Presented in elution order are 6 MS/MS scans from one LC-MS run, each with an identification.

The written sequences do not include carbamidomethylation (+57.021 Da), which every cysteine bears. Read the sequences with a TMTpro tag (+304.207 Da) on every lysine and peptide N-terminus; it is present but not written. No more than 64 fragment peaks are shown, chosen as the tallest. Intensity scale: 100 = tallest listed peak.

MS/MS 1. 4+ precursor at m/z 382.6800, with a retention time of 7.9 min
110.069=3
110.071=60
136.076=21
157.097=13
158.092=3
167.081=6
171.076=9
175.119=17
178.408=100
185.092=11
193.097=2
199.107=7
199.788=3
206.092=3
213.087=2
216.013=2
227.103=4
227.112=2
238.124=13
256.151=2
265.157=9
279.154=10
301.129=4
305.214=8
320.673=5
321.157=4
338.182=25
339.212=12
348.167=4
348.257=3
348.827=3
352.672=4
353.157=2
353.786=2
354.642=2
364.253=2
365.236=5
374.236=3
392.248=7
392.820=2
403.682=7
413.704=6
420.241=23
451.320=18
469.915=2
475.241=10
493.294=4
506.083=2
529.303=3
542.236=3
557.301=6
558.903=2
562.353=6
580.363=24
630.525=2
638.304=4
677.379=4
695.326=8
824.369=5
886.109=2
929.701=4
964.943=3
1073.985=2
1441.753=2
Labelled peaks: 175.119 [y1 +R]; 338.182 [y2 +Y]; 475.241 [y3 +H]; 238.124 [y3^2]; 638.304 [y4 +Y]; 695.326 [y5 +G]; 348.167 [y5^2]; 824.369 [y6 +E]; 420.241 [b1 +D]; 557.301 [b2 +H]; 279.154 [b2^2]; 352.672 [b3^2 +M(+15.99)]; 158.092 [y1-NH3]; 321.157 [y2-NH3]; 403.682 [y6-H2O^2]; 392.248 [a1]; 529.303 [a2]; 301.129 [internal YH]; 110.071 [H immonium]; 136.076 [Y immonium]; 305.214 [whole tag]
Plausible peptides:
1. DHM(+15.99)EGYHYR	0.99
Matched intensity: 45%
Bonds covered: 8 of 8
Protein match: Trophoblast glycoprotein (TPBG, Q13641)

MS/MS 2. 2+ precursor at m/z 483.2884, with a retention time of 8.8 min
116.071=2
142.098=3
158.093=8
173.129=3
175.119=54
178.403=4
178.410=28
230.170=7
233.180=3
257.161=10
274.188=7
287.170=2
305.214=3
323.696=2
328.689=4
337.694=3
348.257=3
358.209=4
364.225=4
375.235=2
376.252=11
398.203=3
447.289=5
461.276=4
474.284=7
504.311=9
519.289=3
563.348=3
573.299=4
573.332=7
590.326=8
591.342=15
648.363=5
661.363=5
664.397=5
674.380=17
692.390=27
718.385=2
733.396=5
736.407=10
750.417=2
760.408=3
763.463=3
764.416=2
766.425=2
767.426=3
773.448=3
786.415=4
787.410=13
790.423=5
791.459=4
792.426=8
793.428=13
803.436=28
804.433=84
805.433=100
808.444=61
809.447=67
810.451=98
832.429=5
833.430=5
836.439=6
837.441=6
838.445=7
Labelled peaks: 175.119 [y1 +R]; 274.188 [y2 +V]; 375.235 [y3 +T]; 519.289 [y5 +GS]; 590.326 [y6 +A]; 376.252 [b1 +A]; 447.289 [b2 +A]; 504.311 [b3 +G]; 591.342 [b4 +S]; 692.390 [b5 +T]; 791.459 [b6 +V]; 158.093 [y1-NH3]; 257.161 [y2-NH3]; 358.209 [y3-NH3]; 573.299 [y6-NH3]; 573.332 [b4-H2O]; 674.380 [b5-H2O]; 773.448 [b6-H2O]; 348.257 [a1]; 563.348 [a4]; 664.397 [a5]; 763.463 [a6]; 474.284 [precursor-H2O^2]; 305.214 [whole tag]
Plausible peptides:
1. AAGSTVR	0.99
Matched intensity: 26%
Bonds covered: 6 of 6
Protein match: Protein transport protein Sec61 subunit beta (SEC61B, P60468)

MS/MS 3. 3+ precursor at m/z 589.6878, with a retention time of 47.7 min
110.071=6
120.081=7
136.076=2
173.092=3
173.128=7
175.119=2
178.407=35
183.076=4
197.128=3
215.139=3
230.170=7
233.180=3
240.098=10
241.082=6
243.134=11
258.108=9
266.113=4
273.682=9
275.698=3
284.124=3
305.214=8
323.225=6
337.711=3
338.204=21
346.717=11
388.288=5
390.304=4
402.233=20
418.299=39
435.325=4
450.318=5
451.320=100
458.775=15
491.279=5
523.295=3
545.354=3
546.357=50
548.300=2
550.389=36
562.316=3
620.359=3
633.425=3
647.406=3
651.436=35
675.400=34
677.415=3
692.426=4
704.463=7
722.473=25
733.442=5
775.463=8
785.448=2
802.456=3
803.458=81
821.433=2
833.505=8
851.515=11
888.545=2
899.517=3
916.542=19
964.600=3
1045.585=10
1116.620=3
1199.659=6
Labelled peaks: 451.320 [y1 +K]; 550.389 [y2 +V]; 275.698 [y2^2]; 651.436 [y3 +T]; 722.473 [y4 +A]; 851.515 [y5 +E]; 964.600 [y6 +L]; 418.299 [b1 +L]; 546.357 [b2 +Q]; 675.400 [b3 +E]; 803.458 [b4 +Q]; 916.542 [b5 +L]; 1045.585 [b6 +E]; 1116.620 [b7 +A]; 633.425 [y3-H2O]; 704.463 [y4-H2O]; 833.505 [y5-H2O]; 785.448 [b4-H2O]; 899.517 [b5-NH3]; 1199.659 [b8-H2O]; 390.304 [a1]; 647.406 [a3]; 775.463 [a4]; 888.545 [a5]; 173.092 [internal AT]; 215.139 [internal LE-CO]; 240.098 [internal QE-H2O]; 243.134 [internal LE]; 258.108 [internal QE]; 305.214 [whole tag]
Plausible peptides:
1. LQEQLEATVK	0.99
Matched intensity: 71%
Bonds covered: 9 of 9
Protein match: Spindle assembly abnormal protein 6 homolog (SASS6, Q6UVJ0)

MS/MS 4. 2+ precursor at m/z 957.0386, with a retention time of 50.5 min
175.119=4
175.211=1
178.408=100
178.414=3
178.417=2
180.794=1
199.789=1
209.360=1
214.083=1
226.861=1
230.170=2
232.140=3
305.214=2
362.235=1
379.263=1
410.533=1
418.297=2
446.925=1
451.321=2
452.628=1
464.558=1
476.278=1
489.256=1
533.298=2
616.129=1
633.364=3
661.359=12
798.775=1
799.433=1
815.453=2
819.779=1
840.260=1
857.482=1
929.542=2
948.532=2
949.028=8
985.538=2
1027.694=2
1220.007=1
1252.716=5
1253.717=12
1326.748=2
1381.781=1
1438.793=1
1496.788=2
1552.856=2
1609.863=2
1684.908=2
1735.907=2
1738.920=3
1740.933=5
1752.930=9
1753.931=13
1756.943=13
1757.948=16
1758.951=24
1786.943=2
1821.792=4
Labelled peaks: 175.119 [y1 +R]; 489.256 [y3 +WQ]; 815.453 [y6 +QVV]; 1252.716 [y10]; 362.235 [b1 +G]; 476.278 [b2 +N]; 533.298 [b3 +G]; 661.359 [b4 +Q]; 857.482 [b6 +PV]; 985.538 [b7 +Q]; 633.364 [a4]; 948.532 [precursor-NH3^2]; 305.214 [whole tag]
Plausible peptides:
1. GNGQPVQLQVVWQR	0.90
Matched intensity: 13%
Bonds covered: 9 of 13
Protein match: Exosome complex component 10 (EXOSC10, Q01780)

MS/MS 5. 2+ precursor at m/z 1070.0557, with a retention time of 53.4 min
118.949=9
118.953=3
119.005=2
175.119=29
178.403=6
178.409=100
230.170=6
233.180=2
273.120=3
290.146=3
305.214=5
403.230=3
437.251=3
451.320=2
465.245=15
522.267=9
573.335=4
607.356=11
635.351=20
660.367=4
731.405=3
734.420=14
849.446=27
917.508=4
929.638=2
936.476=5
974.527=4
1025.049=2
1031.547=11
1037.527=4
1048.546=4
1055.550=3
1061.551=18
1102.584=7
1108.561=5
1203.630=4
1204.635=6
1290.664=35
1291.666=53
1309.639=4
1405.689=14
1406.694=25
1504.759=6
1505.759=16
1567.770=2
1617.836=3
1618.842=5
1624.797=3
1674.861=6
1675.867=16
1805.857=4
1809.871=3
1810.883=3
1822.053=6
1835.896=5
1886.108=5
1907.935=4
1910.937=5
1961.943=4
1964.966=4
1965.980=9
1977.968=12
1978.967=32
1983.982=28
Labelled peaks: 175.119 [y1 +R]; 290.146 [y2 +D]; 403.230 [y3 +L]; 573.335 [y5 +GI]; 660.367 [y6 +S]; 731.405 [y7 +A]; 917.508 [y9 +SV]; 974.527 [y10 +G]; 1031.547 [y11 +G]; 1102.584 [y12 +A]; 1203.630 [y13 +T]; 1290.664 [y14 +S]; 1405.689 [y15 +D]; 1504.759 [y16 +V]; 1617.836 [y17 +L]; 1674.861 [y18 +G]; 465.245 [b1 +C]; 522.267 [b2 +G]; 635.351 [b3 +L]; 734.420 [b4 +V]; 849.446 [b5 +D]; 936.476 [b6 +S]; 1037.527 [b7 +T]; 1108.561 [b8 +A]; 1309.639 [b11 +GGS]; 273.120 [y2-NH3]; 437.251 [a1]; 607.356 [a3]; 1061.551 [precursor-NH3^2]; 305.214 [whole tag]; 1204.635 [y13 M+1]; 1291.666 [y14 M+1]; 1406.694 [y15 M+1]; 1618.842 [y17 M+1]
Plausible peptides:
1. CGLVDSTAGGSVASGILDR	0.99
Matched intensity: 55%
Bonds covered: 17 of 18
Protein match: Protein PRR14L (PRR14L, Q5THK1)

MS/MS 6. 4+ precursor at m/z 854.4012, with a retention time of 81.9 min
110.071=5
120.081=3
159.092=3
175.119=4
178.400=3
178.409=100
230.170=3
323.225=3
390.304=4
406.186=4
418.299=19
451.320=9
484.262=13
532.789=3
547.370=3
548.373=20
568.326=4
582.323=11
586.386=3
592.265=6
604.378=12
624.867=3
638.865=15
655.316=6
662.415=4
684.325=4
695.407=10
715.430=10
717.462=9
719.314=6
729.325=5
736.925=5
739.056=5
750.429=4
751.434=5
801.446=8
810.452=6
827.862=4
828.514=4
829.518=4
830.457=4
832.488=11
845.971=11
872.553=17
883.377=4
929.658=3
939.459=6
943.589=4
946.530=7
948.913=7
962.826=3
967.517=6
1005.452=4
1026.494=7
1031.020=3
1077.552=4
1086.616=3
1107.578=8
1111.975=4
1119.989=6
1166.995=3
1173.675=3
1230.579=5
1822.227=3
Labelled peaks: 175.119 [y1 +R]; 406.186 [y3 +AC]; 592.265 [y4 +W]; 729.325 [y5 +H]; 939.459 [y7 +PL]; 1026.494 [y8 +S]; 1230.579 [y10 +GF]; 684.325 [y11^2 +H]; 827.862 [y14^2 +GDD]; 948.913 [y16^2 +NQ]; 1005.452 [y17^2 +L]; 1119.989 [y19^2 +ND]; 418.299 [b1 +L]; 604.378 [b2 +W]; 717.462 [b3 +L]; 832.488 [b4 +D]; 946.530 [b5 +N]; 883.377 [y15-NH3^2]; 390.304 [a1]; 110.071 [H immonium]; 120.081 [F immonium]; 159.092 [W immonium]
Plausible peptides:
1. LWLDNTENDLNQGDDHGFSPLHWACR	0.99
Matched intensity: 29%
Bonds covered: 17 of 25
Protein match: Scaffold protein ILK (ILK, Q13418)

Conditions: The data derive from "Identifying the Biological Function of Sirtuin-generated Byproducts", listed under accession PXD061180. Sample source (organism): Homo sapiens. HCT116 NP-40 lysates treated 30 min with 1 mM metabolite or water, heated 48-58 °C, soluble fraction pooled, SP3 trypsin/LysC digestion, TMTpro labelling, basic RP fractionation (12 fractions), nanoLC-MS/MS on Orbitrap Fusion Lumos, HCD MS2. Recorded for this sample: strain: HCT116; material: cell lysate; extract: soluble fraction after 48-58 °C heat gradient; multiplexed treatments: water control, O-acetyl-ADP-ribose, ADP-ribose, nicotinamide, NAD, AMP (1 mM each). Proteins were subjected to digestion with trypsin. Instrument: Orbitrap Fusion Lumos; fragmentation: HCD.